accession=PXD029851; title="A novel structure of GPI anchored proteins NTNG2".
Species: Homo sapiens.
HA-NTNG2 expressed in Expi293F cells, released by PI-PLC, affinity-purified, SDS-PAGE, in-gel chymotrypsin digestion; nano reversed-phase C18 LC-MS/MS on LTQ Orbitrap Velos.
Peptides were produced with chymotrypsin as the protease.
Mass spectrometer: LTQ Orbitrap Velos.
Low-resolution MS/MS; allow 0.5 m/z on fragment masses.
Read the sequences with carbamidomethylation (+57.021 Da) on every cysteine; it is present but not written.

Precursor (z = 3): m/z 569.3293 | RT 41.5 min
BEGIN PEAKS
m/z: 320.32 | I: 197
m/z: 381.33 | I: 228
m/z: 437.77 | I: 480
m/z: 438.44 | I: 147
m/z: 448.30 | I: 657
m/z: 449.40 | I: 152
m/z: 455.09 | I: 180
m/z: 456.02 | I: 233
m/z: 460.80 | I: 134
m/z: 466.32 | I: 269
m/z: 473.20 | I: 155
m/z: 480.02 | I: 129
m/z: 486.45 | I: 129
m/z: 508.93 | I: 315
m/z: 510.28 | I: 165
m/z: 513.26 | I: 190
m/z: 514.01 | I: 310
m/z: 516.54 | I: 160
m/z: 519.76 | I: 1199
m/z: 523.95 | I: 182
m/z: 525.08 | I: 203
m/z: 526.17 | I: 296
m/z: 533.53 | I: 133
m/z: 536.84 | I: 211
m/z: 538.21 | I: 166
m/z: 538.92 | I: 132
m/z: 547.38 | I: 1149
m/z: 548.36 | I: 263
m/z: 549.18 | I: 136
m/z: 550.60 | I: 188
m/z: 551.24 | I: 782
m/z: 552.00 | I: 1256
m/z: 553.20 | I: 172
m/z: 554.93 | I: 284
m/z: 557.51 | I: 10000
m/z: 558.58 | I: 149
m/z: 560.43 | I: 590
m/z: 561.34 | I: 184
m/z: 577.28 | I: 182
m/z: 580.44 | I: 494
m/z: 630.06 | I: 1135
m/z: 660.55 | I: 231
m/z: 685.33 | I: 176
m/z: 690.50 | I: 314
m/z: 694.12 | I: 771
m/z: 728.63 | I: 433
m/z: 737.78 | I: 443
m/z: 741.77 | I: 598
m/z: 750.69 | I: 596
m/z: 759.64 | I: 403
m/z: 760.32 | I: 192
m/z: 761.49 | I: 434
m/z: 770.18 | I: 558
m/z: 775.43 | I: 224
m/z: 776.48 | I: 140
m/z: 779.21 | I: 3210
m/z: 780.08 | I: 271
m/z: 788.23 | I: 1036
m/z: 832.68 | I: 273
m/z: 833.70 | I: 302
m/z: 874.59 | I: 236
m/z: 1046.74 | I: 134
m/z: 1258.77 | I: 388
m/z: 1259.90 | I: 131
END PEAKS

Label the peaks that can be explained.
381.33 (b8++), 437.77 (b9++), 448.30 (y4+), 466.32 (b10++), 508.93 (y10++), 547.38 (y5+), 548.36 (y5+ M+1), 580.44 (b12++), 630.06 (b13++), 660.55 (y6+), 690.50 (b7+), 694.12 (b14++), 759.64 (y15++), 761.49 (b8+), 775.43 (y7+), 776.48 (y7+ M+1), 779.21 (b16-H2O++), 788.23 (b16++), 874.59 (b9+), 1258.77 (b13+), 1259.90 (b13+ M+1)

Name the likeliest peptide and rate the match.
TSFIGAIAIGDLVKSTL
Est. probability: 99%
Lower-ranked matches: none found

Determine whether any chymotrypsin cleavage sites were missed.
The enzyme failed to cut after F3 and L12, giving a count of 2.